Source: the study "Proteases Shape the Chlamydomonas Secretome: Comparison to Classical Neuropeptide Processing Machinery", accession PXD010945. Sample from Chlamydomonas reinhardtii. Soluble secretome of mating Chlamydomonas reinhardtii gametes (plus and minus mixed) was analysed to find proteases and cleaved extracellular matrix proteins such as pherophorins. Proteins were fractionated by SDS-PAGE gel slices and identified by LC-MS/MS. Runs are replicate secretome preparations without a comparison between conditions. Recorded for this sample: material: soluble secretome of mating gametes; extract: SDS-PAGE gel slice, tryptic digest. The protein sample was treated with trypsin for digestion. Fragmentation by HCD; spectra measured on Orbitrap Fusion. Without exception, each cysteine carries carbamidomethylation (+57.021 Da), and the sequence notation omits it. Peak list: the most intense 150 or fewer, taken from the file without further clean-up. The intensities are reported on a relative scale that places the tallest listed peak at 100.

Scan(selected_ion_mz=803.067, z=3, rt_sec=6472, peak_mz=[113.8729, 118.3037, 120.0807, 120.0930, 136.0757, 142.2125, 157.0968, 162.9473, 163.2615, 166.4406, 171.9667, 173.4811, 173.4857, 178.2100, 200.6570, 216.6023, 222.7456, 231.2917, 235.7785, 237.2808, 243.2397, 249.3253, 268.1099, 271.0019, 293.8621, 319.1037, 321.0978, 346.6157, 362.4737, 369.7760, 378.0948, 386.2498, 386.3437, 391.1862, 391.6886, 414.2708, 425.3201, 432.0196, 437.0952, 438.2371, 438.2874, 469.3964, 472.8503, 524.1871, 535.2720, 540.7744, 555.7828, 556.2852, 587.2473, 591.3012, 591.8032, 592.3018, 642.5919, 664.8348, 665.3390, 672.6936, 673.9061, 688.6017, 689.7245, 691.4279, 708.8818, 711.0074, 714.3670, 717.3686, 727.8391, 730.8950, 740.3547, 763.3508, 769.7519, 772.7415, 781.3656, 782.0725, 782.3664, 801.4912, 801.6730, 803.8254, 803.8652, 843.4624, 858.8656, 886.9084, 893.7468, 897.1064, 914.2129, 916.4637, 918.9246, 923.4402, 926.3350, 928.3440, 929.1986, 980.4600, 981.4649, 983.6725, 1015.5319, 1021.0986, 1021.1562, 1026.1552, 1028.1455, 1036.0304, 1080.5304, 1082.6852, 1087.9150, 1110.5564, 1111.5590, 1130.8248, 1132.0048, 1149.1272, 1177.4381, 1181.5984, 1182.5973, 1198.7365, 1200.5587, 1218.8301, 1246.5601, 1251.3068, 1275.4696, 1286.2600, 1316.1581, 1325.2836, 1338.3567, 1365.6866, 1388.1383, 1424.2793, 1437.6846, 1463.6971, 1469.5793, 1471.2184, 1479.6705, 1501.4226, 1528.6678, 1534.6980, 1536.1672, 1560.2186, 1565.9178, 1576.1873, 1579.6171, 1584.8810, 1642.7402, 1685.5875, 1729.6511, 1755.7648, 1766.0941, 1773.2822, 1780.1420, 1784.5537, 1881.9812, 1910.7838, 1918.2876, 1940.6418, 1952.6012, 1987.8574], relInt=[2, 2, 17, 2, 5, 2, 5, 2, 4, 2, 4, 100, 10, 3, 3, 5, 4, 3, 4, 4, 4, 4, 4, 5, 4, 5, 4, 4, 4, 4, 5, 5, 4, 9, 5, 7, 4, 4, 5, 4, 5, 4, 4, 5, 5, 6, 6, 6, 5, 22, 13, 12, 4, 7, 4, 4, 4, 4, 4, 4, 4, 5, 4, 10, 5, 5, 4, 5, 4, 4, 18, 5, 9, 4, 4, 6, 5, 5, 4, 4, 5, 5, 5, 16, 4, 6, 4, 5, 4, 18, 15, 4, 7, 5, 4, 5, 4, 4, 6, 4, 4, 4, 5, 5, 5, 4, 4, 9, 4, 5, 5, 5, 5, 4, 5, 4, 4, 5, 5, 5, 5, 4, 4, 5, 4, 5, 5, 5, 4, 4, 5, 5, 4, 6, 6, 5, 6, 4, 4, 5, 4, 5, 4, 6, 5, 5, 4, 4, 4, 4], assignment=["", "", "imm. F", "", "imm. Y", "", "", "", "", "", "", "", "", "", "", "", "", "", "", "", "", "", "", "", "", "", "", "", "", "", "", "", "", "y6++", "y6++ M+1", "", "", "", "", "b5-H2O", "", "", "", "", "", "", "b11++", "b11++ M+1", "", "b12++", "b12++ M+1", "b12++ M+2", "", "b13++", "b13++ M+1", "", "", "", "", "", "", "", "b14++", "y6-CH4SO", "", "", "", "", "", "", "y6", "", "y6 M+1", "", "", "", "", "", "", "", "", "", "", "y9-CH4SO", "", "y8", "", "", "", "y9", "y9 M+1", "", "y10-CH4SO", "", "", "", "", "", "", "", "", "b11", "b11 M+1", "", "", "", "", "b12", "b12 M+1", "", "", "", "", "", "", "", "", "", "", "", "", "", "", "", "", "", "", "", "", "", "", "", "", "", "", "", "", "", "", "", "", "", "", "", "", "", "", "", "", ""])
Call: TPSAVAHFLGEAFVGAAPQM(ox)AYR
Estimated probability: 90%
Modified residues: oxidation on M20 | Chemical formula: C109H163N29O31S | Bond coverage: 6 of 22 | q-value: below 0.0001 | Protein match: Uncharacterized protein (CHLRE_01g000900v5, A0A2K3E4Q3) | Protein positions: 109-131 | Species: Chlamydomonas reinhardtii